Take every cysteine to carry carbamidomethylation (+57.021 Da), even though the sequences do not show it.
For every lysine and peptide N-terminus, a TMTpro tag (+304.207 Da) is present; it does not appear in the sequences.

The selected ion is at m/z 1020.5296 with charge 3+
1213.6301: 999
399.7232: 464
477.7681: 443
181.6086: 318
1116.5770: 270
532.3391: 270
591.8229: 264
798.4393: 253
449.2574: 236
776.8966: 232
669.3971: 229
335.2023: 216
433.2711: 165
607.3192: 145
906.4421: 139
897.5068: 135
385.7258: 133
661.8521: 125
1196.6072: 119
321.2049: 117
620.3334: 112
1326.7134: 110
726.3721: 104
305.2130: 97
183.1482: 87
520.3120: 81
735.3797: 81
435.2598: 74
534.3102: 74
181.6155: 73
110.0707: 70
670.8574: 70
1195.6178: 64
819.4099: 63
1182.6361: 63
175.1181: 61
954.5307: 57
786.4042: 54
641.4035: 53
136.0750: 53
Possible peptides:
1) QVHEVGLDGTETYLPPLSMSQNLAR [0.99]
Modified residues: only the fixed ones | Formula: C127[13C]7H216N34[15N]2O43S | Precursor mass error: -1.6 ppm | Intensity explained: 86% | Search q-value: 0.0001 | Observed mass: 3058.567 Da
Ion assignments:
110.0707	imm H
136.0750	imm Y
175.1181	y1
305.2130	whole tag
335.2023	b3++
399.7232	b4++
433.2711	b1
449.2574	b5++
477.7681	b6++
532.3391	b2
534.3102	b7++
591.8229	b8++
607.3192	y11++
620.3334	b9++
641.4035	a3
661.8521	b10-H2O++
669.3971	b3
670.8574	b10++
726.3721	b11-H2O++
735.3797	b11++
776.8966	b12-H2O++
798.4393	b4
819.4099	y7
897.5068	b5
906.4421	y8
954.5307	b6
1116.5770	y10
1182.6361	b8
1195.6178	y11-H2O
1196.6072	y11-NH3
1213.6301	y11
1326.7134	y12

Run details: The biological material was derived from Homo sapiens. Recorded for this sample: material: Merkel cell carcinoma cells. Peptides were produced with trypsin as the protease. Precursors were fragmented using HCD; instrument: Orbitrap Eclipse.